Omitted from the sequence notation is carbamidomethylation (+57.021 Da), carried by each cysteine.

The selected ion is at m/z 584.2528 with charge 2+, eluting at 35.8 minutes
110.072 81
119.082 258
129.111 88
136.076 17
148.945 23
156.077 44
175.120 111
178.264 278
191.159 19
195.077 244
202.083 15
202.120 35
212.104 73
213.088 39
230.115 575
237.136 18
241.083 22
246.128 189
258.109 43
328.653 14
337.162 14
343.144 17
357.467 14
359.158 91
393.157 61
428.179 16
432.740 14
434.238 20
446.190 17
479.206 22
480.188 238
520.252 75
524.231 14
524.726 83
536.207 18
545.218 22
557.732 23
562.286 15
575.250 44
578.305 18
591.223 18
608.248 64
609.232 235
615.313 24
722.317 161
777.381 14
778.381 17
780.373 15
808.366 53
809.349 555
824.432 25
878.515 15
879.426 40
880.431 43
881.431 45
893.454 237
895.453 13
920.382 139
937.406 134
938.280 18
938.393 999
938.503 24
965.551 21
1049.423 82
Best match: no confident match
Neutral mass: 1166.491 Da

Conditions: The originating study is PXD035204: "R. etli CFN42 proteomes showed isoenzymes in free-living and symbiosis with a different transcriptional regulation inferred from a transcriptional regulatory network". Sample source (organism): Rhizobium etli CFN 42. Sample conditions: strain: CFN42; material: bacteroids from root nodules; setting: symbiosis with Phaseolus vulgaris; time: 18 days post-inoculation. The sample was digested using trypsin. The instrument was LTQ, and the fragmentation method was HCD.